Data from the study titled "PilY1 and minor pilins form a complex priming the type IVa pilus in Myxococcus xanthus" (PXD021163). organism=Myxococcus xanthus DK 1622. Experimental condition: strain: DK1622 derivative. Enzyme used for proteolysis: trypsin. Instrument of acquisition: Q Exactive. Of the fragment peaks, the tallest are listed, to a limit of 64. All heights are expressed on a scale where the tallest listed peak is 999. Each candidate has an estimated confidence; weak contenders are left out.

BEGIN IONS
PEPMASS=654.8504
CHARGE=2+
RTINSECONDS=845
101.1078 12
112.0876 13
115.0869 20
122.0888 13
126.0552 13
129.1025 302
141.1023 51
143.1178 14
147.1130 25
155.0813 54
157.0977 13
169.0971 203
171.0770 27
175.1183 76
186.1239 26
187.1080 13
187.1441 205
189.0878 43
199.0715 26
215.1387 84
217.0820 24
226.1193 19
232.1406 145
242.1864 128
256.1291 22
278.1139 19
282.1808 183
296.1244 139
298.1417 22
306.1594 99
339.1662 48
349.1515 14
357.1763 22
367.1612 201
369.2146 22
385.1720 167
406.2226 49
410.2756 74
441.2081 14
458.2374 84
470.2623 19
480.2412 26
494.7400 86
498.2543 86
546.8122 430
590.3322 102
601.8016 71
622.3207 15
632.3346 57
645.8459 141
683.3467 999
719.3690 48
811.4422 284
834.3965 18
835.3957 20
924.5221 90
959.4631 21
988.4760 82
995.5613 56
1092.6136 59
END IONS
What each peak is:
y(1) 175.1183
y(2) 232.1406
y(4) 458.2374
y(6) 683.3467
y(7) 811.4422
y(7)++ 406.2226
y(8) 924.5221
y(9) 995.5613
y(10) 1092.6136
y(10)++ 546.8122
y(11)++ 590.3322
b(2) 217.0820
b(4) 385.1720
b(5) 498.2543
y(4)-NH3 441.2081
b(2)-H2O 199.0715
b(3)-H2O 296.1244
b(4)-H2O 367.1612
b(5)-H2O 480.2412
a(2) 189.0878
a(4) 357.1763
a(5) 470.2623
parent-H2O++ 645.8459
internal PA-CO 141.1023
internal PA 169.0971
internal PQ 226.1193
internal LK 242.1864
internal SPA 256.1291
internal PAL 282.1808
internal SPAL 369.2146
internal PALK 410.2756
imm. K 101.1078
imm. R-NH3 112.0876
Shortlist: {"ESPALKPQPEGR": "near certain, 99%"}
Modified residues: none; Calculated monoisotopic mass: 1307.6834 Da; Precursor mass error: +2.2 ppm; Bonds covered: 9 of 11; Observed mass: 1307.686 Da